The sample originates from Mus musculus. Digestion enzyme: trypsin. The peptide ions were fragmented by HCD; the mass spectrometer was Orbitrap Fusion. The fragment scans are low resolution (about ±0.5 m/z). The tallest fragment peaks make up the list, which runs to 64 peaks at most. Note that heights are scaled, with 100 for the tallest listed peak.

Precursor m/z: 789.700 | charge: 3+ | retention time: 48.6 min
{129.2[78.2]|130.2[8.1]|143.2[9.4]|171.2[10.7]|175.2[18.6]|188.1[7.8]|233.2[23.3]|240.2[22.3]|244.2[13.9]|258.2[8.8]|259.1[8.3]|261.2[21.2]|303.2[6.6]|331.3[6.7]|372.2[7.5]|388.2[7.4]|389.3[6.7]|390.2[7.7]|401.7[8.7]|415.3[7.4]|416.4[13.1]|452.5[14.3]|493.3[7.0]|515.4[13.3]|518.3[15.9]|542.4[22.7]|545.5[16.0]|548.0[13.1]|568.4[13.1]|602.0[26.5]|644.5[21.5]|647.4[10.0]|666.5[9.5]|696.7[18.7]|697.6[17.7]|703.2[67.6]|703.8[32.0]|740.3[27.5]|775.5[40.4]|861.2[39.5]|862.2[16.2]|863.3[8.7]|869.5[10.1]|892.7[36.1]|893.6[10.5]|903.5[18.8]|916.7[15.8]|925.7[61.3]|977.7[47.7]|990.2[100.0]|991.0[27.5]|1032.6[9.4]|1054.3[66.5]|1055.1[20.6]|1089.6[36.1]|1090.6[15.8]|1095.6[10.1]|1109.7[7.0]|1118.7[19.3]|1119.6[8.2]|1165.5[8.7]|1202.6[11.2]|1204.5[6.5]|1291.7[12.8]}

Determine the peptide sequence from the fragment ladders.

The 3+ precursor ion, m/z 789.700, has neutral mass 2366.078 Da.

Start at 19.018 (water plus a proton) and follow the y series from the C-terminus:
y1 175.2: +156.2 = R
y2 303.2: +128.0 = K/Q
y3 416.4: +113.2 = L/I
y4 515.4: +99.0 = V
y5 644.5: +129.1 = E
y6 775.5: +131.0 = M
y7 903.5: +128.0 = K/Q
y8 1032.6: +129.1 = E
y9 1089.6: +57.0 = G
y10 1202.6: +113.0 = L/I
Subtracting the last y ion from MH+: 1164.5 = an unread stretch

b ions in order from the N-terminus, measured from a proton (1.007):
b2 261.2: +260.2 = a gap (could be E + M, or F + L/I, or L/I + M(+15.99), or P + Y, in either order)
b3 389.3: +128.1 = K/Q
b4 518.3: +129.0 = E
b5 647.4: +129.1 = E
b 1165.5: +518.1 = an unread stretch

Together the steps give [260.2](K/Q)EE[518.1]LGE(K/Q)MEVL(K/Q)R, with each open stretch written as its mass. Each L may be isoleucine.

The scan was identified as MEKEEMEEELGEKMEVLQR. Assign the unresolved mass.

260.2: ME, 260.083 by calculation
518.1: MEEE, 518.168 by calculation
Calculated mass 2366.080 Da; observed 2366.078 Da.

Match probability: 0.99
Matched peaks: 175.2: y1, 233.2: a2, 258.2: y4^2, 261.2: b2, 303.2: y2, 372.2: b3-NH3, 388.2: y6^2, 389.3: b3, 401.7: y10^3, 416.4: y3, 452.5: y7^2, 515.4: y4, 518.3: b4, 545.5: y9^2, 602.0: y10^2, 644.5: y5, 647.4: b5, 666.5: y11^2, 703.2: y17^3, 775.5: y6, 861.2: y14^2, 903.5: y7, 916.7: y15-H2O^2, 925.7: y15^2, 990.2: y16^2, 1032.6: y8, 1054.3: y17^2, 1089.6: y9, 1090.6: y9 isotope, 1109.7: y18-H2O^2, 1118.7: y18^2, 1165.5: b9, 1202.6: y10